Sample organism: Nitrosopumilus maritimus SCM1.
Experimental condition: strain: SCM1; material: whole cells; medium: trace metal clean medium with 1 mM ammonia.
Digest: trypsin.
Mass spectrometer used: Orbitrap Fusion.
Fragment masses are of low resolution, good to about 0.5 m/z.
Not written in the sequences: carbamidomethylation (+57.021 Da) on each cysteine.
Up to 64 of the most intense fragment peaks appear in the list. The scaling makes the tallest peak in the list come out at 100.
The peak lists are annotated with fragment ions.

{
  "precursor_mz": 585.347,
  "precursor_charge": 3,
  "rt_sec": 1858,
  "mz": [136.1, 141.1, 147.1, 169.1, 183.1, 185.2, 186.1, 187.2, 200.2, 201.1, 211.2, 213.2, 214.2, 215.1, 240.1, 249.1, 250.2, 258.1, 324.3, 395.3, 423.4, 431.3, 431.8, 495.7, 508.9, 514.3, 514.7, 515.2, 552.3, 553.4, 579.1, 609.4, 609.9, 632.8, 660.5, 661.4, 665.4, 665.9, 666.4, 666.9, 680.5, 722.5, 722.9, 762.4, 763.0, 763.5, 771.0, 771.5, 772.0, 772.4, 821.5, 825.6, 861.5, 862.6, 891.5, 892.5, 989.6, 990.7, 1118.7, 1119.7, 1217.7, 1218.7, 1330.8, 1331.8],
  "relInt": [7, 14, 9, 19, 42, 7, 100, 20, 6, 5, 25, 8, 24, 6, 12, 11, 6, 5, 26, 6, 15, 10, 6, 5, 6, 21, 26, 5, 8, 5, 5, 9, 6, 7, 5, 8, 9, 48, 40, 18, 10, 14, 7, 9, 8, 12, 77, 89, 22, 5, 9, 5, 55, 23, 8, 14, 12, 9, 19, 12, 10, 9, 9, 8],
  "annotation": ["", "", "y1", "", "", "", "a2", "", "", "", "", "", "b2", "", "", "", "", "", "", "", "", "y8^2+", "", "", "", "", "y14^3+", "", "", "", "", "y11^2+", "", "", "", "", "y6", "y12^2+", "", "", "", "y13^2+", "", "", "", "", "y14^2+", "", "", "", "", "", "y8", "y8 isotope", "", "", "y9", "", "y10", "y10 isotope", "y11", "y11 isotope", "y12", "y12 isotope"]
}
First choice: NVPILVEKPVGFNSIK
ID confidence: 0.99
Alternatives: none in contention
PTMs: none
Formula: C82H136N20O22
Matched intensity: 45%
Taxon: Nitrosopumilus maritimus
Precursor neutral mass: 1753.019 Da
Residues the ladder does not order: N1-V2, P9-V10, G11-I15